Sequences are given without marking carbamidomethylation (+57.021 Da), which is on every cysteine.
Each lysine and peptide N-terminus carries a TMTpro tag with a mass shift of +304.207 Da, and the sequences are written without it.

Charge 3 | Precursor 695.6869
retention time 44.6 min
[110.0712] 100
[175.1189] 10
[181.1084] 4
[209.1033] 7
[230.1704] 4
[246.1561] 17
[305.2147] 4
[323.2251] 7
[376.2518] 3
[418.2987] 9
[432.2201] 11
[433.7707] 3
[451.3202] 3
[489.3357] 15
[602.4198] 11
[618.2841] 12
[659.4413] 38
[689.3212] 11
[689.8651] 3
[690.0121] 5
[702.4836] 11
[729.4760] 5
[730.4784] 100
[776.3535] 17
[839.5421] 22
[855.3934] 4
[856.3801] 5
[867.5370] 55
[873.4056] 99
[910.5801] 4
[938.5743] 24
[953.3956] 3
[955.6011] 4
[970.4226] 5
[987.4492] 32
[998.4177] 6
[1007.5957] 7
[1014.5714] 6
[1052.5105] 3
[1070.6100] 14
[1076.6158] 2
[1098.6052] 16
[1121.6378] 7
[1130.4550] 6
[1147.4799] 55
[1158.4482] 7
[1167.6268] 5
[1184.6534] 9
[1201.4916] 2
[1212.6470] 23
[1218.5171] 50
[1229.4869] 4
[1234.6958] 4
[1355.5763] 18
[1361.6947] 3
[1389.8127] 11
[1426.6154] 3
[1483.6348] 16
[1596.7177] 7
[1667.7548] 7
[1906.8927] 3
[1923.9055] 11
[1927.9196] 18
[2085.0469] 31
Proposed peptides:
* LAIGAHACNPSAGEGEAR | 99%
Mods: only the fixed ones
Theoretical neutral mass: 2084.0394 Da
Mass error: -0.2 ppm
Matched intensity: 88%
Bond coverage: 15 of 17
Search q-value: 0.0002
Protein's organism: Rattus norvegicus
Residues the ladder does not order: G13-E14, G15-E16
Peak annotations: imm H = 110.0712, y1 = 175.1189, internal-AH-CO = 181.1084, internal-AH = 209.1033, y2 = 246.1561, whole tag = 305.2147, b1 = 418.2987, y4 = 432.2201, b2 = 489.3357, b3 = 602.4198, y6 = 618.2841, b4 = 659.4413, y7 = 689.3212, b11-H2O^2+ = 689.8651, p-NH3^3+ = 690.0121, a5 = 702.4836, b5 = 730.4784, y8 = 776.3535, a6 = 839.5421, y9-H2O = 855.3934, y9-NH3 = 856.3801, b6 = 867.5370, y9 = 873.4056, a7 = 910.5801, b7 = 938.5743, y10-NH3 = 970.4226, y10 = 987.4492, a8 = 1070.6100, b8 = 1098.6052, y11-NH3 = 1130.4550, y11 = 1147.4799, a9 = 1184.6534, y12-NH3 = 1201.4916, b9 = 1212.6470, y12 = 1218.5171, y13 = 1355.5763, y14 = 1426.6154, y15 = 1483.6348, y16 = 1596.7177, y17 = 1667.7548, p = 2085.0469

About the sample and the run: The sample was prepared from Rattus norvegicus. The sample: material: hippocampus; time: young adult (8 weeks old at start); tmt mix: ethanol gavage and water gavage rats; fraction: 1. The protease used was trypsin. Source instrument: Q Exactive HF.